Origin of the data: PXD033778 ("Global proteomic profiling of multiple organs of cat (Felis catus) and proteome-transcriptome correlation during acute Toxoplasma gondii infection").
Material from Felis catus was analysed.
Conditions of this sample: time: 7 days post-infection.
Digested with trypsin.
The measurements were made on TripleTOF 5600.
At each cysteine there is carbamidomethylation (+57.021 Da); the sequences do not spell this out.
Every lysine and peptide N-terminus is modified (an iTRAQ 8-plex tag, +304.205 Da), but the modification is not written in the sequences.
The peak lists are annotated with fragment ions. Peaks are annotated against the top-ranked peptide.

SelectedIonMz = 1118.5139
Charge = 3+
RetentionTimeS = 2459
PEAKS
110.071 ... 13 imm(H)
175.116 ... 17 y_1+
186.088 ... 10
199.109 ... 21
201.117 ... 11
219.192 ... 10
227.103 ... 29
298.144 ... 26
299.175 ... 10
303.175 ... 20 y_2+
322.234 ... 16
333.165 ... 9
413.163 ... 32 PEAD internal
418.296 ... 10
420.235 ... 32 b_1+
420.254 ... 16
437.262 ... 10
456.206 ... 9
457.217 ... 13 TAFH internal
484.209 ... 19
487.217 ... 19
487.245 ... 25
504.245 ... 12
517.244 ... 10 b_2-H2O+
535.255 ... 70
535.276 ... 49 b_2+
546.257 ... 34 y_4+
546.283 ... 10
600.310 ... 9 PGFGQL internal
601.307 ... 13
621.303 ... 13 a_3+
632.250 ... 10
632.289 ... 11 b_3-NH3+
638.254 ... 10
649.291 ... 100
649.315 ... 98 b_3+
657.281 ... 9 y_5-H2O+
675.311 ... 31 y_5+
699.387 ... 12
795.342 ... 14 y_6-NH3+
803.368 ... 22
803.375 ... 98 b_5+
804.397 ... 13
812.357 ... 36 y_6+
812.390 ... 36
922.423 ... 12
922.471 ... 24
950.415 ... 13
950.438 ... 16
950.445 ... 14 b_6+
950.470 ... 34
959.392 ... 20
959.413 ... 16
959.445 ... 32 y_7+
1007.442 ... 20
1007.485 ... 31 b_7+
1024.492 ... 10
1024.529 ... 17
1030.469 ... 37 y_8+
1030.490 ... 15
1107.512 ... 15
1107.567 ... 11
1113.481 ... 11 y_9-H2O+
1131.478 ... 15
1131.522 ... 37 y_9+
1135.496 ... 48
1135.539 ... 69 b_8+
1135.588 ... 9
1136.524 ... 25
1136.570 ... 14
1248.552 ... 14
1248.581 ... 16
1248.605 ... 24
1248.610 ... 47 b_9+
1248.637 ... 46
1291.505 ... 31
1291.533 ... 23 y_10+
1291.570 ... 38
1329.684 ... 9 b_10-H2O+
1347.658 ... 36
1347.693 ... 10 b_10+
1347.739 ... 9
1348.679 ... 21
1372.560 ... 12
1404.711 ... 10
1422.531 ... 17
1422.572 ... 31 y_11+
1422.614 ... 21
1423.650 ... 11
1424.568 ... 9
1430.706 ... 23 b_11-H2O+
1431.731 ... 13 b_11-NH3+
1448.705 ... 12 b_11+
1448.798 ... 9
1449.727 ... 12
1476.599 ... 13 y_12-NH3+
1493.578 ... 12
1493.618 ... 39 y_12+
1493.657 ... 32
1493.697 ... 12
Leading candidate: DDNPGFGQLVTPEADAMCTAFHENEQR
Confidence: 0.99
Mods: only the fixed ones
Elemental formula: C134[13C]7H213N40[15N]O50S2
Precursor mass error: +5.0 ppm
Matched intensity: 43%
Protein's organism: Felis catus
Measured neutral mass: 3352.520 Da
Stretches of unproven order: P4-G5, P12-D15, N24-E25